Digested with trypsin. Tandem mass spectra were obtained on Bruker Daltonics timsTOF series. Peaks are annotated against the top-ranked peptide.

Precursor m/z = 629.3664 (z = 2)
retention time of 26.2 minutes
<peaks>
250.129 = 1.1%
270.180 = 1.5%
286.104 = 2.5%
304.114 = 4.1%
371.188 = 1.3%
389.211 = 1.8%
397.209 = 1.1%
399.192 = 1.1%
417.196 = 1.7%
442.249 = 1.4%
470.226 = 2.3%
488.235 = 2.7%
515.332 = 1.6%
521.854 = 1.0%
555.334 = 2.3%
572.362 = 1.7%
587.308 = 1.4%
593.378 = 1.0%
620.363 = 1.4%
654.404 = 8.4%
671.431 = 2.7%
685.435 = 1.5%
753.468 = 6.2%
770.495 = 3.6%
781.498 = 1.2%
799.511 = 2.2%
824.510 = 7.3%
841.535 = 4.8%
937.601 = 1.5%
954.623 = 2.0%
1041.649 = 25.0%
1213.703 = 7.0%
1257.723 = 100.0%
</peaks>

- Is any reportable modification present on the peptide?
  No, nothing to report.

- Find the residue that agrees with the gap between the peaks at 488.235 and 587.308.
  For a gap of 99.073, the match is valine (V), with residue mass 99.068.

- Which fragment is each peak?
  572.362 [y4] | 671.431 [y5 +V] | 770.495 [y6 +V] | 841.535 [y7 +A] | 954.623 [y8 +L] | 1041.649 [y9 +S] | 304.114 [b3 +TDS] | 417.196 [b4 +L] | 488.235 [b5 +A] | 587.308 [b6 +V] | 442.249 [y3-NH3] | 555.334 [y4-NH3] | 654.404 [y5-NH3] | 753.468 [y6-NH3] | 824.510 [y7-NH3] | 937.601 [y8-NH3] | 286.104 [b3-H2O] | 399.192 [b4-H2O] | 470.226 [b5-H2O] | 620.363 [p-H2O 2+] | 1257.723 [p] | 270.180 [int. AVV]

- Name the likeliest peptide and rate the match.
  TDSLAVVLQRR (confident)

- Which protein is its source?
  Beta-galactosidase (lacZ, Q8X685, Escherichia coli), residues 5 to 15.

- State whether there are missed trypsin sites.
  1 missed: after R10.

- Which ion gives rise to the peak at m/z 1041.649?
  For m/z 1041.649, the assignment is y9: the last 9 residues (SLAVVLQRR), charge 1+.

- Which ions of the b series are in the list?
  b3, b4, b5 and b6.